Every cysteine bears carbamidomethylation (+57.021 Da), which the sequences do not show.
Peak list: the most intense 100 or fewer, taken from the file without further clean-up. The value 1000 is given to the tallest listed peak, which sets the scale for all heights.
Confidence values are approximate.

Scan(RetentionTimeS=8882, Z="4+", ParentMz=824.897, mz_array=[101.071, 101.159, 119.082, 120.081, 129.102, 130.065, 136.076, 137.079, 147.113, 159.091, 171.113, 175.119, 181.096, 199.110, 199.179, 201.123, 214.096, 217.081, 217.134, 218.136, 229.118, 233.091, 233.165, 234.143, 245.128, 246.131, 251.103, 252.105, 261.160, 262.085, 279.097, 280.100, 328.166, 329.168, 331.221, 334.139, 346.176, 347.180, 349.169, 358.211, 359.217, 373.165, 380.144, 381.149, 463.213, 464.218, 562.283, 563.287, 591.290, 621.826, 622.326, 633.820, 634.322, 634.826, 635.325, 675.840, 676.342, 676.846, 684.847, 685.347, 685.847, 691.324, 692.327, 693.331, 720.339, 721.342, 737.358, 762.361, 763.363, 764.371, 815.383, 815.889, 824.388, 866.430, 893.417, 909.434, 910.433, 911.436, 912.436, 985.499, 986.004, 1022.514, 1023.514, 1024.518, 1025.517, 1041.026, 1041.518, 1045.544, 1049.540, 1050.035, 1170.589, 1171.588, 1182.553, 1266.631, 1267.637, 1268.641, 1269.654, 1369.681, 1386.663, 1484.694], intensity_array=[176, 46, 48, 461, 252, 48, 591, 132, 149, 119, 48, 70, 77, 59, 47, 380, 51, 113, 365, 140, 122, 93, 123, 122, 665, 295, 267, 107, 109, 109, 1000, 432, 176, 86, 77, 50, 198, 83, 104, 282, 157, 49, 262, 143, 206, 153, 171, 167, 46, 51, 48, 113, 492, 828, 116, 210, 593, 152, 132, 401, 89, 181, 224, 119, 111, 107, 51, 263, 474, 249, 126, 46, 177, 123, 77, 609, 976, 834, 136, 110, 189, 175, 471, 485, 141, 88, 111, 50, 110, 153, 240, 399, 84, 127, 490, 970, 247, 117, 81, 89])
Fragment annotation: 147.113: y1 +K; 234.143: y2 +S; 349.169: y3 +D; 621.826: y11 2+; 866.430: y23 3+; 229.118: b2 +DI; 129.102: y1-H2O; 910.433: b16-H2O 2+; 201.123: a2; 101.071: imm(Q); 120.081: imm(F); 622.326: y11 2+ 13C
Candidate: DIQNTQCLLN[+0.9840]VEHLSAGCPHVTLQFADSK (prob. 0.50); DIQN[+0.9840]TQCLLNVEHLSAGCPHVTLQFADSK (prob. 0.05); something unlisted (prob. 0.45)
Observed mass: 3295.559 Da

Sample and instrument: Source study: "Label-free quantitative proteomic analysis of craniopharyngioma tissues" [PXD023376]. Source species: Homo sapiens. Experimental condition: material: tumor tissue; clinical group: papillary craniopharyngioma. Proteolysis: trypsin. Fragment spectra were generated by HCD and measured on Q Exactive Plus.